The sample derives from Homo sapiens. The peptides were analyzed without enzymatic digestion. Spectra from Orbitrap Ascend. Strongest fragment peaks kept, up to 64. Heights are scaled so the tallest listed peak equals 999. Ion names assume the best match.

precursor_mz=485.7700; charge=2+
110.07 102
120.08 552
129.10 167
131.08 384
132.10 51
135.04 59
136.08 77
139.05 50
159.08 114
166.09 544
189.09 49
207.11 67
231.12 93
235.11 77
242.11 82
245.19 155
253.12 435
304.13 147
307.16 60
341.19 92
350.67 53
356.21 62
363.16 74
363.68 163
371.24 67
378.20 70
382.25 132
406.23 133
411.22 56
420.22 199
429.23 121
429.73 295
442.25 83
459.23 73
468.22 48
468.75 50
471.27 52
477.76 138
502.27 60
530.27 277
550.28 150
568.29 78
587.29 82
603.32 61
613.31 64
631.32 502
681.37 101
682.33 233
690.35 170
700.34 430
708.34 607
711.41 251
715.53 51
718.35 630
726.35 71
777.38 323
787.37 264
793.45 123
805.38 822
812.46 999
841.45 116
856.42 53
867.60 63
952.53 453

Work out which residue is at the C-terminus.
Leucine or isoleucine, i.e. L/I.

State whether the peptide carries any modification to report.
No.

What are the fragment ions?
132.10 [y1 +L]; 245.19 [y2 +L]; 382.25 [y3 +H]; 711.41 [y6 +SNK]; 356.21 [y6++]; 812.46 [y7 +T]; 442.25 [y8++ +A]; 159.08 [b2 +SA]; 726.35 [b7]; 363.68 [b7++]; 420.22 [b8++ +L]; 242.11 [b3-H2O]; 708.34 [b7-H2O]; 411.22 [b8-H2O++]; 131.08 [a2]; 110.07 [Imm-H]

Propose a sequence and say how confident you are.
SATSNKHLL, 99%

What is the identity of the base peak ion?
The peak at m/z 812.46 is y7: the last 7 residues (TSNKHLL), charge 1+.

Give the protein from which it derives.
Putative gamma-taxilin 2 (TXLNGY, Q9BZA5), residues 33 to 41.

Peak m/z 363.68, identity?
The signal at m/z 363.68 corresponds to b7++, namely the first 7 residues (SATSNKH), charge 2+.